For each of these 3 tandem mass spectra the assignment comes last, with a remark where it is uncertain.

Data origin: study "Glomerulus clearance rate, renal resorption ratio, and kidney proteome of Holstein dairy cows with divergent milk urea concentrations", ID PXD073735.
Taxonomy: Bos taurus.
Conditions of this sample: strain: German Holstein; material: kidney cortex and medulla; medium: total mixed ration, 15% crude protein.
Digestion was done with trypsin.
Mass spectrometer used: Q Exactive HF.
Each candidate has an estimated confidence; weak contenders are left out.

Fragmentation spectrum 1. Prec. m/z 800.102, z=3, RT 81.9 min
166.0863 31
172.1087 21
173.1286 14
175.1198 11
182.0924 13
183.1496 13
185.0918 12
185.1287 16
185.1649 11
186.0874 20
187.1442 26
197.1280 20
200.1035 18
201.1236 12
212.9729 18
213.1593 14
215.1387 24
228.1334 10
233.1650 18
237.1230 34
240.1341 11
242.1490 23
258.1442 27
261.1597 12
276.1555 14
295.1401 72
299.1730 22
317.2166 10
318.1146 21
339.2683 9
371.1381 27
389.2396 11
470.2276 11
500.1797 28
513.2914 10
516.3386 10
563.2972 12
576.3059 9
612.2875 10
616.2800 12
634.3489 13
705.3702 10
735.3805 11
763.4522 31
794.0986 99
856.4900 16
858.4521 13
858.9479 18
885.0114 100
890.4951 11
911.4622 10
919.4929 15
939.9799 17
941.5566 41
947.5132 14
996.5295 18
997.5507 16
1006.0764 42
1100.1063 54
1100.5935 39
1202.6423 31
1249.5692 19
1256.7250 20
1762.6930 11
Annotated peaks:
  276.1555 y2
  389.2396 y3
  890.4951 y7
  947.5132 y8
  1256.7250 y11
  763.4522 y13++
  856.4900 y14++
  885.0114 y15++
  941.5566 y16++
  1006.0764 y17++
  1100.1063 y19++
  200.1035 b2
  258.1442 y2-H2O
  997.5507 y17-NH3++
  182.0924 b2-H2O
  371.1381 b4-NH3
  500.1797 b5-NH3
  612.2875 b6-H2O
  858.4521 b16-H2O++
  858.9479 b16-NH3++
  939.9799 b17-H2O++
  996.5295 b18-H2O++
  172.1087 a2
  794.0986 p-H2O+++
  185.1649 int VI-CO
  197.1280 int PV
  213.1593 int VI
  318.1146 int GME
  513.2914 int GWLR
Likeliest peptide: QAGMEIGWLRPVIGPQYLLEK (firm)
Calculated monoisotopic mass: 2397.2879 Da | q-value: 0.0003

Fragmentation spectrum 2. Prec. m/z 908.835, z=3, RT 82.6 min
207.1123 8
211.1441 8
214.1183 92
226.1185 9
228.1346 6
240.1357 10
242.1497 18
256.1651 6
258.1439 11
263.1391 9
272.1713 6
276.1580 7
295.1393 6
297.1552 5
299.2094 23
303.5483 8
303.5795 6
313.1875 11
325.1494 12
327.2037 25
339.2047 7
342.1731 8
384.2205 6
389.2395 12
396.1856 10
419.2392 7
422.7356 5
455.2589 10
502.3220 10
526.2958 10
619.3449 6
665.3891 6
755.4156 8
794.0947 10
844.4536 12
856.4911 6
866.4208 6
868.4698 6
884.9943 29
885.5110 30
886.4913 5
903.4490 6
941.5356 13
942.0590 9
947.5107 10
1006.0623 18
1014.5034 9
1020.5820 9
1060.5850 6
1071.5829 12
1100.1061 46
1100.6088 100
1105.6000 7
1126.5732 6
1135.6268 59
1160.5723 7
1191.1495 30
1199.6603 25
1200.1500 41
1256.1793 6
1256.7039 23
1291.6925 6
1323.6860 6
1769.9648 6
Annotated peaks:
  276.1580 y2
  389.2395 y3
  502.3220 y4
  665.3891 y5
  947.5107 y8
  1060.5850 y9
  1256.7039 y11
  856.4911 y14++
  884.9943 y15++
  941.5356 y16++
  1006.0623 y17++
  1071.5829 y18++
  1100.1061 y19++
  1135.6268 y20++
  1199.6603 y21++
  1256.1793 y22++
  1291.6925 y23++
  214.1183 b3
  327.2037 b4
  455.2589 b5
  526.2958 b6
  258.1439 y2-H2O
  1191.1495 y21-NH3++
  226.1185 int PQ
  242.1497 int LQ
  256.1651 int AAL
  313.1875 int ALQ
  384.2205 int AALQ
  1100.6088 y19++ M+1
Likeliest peptide: AAALQAGMEIGWLRPVIGPQYLLEK (firm)
Calculated monoisotopic mass: 2723.4833 Da | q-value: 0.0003

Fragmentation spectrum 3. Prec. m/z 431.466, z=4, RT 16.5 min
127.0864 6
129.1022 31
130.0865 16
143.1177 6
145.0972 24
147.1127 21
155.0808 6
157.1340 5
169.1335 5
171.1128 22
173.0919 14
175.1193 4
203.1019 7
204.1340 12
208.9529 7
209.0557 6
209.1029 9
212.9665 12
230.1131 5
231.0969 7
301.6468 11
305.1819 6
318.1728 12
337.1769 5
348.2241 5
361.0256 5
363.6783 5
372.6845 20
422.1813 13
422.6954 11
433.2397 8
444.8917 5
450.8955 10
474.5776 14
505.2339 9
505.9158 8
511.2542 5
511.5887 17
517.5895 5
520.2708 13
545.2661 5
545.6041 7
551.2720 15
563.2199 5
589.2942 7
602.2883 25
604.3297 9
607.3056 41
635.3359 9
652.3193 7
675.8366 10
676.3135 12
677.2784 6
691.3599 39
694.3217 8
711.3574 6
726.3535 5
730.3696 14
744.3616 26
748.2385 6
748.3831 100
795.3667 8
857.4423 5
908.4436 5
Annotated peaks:
  147.1127 y1
  204.1340 y2
  305.1819 y3
  433.2397 y5
  520.2708 y6
  607.3056 y7
  744.3616 y8
  372.6845 y8++
  857.4423 y9
  675.8366 y13++
  450.8955 y13+++
  711.3574 y14++
  474.5776 y14+++
  517.5895 y15+++
  551.2720 y16+++
  173.0919 b2
  602.2883 b11++
  129.1022 y1-H2O
  130.0865 y1-NH3
  589.2942 y7-H2O
  726.3535 y8-H2O
  363.6783 y8-H2O++
  155.0808 b2-H2O
  145.0972 a2
  230.1131 int GAT
Likeliest peptide: ATQ(deam)AHENIIHSSGATGK (fair); else ATQAHEN(deam)IIHSSGATGK (speculative); else ATQAHENIIHSSGATGK with an M+1 precursor (speculative)